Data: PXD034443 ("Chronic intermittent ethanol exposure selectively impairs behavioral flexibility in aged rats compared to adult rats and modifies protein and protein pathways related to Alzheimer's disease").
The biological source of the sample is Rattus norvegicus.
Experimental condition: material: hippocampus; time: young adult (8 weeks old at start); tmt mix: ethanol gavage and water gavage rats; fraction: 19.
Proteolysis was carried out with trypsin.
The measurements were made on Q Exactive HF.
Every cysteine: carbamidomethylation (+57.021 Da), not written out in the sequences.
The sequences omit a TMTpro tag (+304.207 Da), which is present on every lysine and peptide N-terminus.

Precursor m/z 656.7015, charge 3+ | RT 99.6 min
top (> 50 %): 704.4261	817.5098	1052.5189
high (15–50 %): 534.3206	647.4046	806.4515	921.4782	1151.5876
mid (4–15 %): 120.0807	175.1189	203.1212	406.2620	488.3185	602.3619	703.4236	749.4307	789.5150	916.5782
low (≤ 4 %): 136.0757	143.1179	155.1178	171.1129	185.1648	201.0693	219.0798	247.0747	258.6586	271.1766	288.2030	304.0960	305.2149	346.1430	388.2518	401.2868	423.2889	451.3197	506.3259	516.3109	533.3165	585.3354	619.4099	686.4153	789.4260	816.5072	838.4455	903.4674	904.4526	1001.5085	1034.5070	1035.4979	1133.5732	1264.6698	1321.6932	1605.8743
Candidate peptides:
1. TQLGLVMDGFNSLLR - 99%
Mods: only the fixed ones
Molecular formula: C81[13C]7H147N21[15N]2O25S
Monoisotopic mass: 1967.0835 Da
Precursor error: -0.4 ppm
Share of listed intensity explained: 93%
Bonds covered: 14 of 14
Protein's organism: Rattus norvegicus
Residues whose order the peaks leave open: none
Fragment matches: 120.0807 imm. F | 143.1179 int LG-CO | 171.1129 int LG | 175.1189 y1 | 219.0798 int MD-CO | 247.0747 int MD | 271.1766 y2-NH3 | 288.2030 y2 | 304.0960 int MDG | 305.2149 tag ion | 346.1430 int VMD | 401.2868 y3 | 406.2620 b1 | 488.3185 y4 | 506.3259 a2 | 516.3109 b2-H2O | 534.3206 b2 | 585.3354 y5-NH3 | 602.3619 y5 | 619.4099 a3 | 647.4046 b3 | 686.4153 b4-H2O | 704.4261 b4 | 749.4307 y6 | 789.4260 y7-NH3 | 789.5150 a5 | 806.4515 y7 | 817.5098 b5 | 903.4674 y8-H2O | 904.4526 y8-NH3 | 916.5782 b6 | 921.4782 y8 | 1034.5070 y9-H2O | 1035.4979 y9-NH3 | 1052.5189 y9 | 1133.5732 y10-H2O | 1151.5876 y10 | 1264.6698 y11 | 1321.6932 y12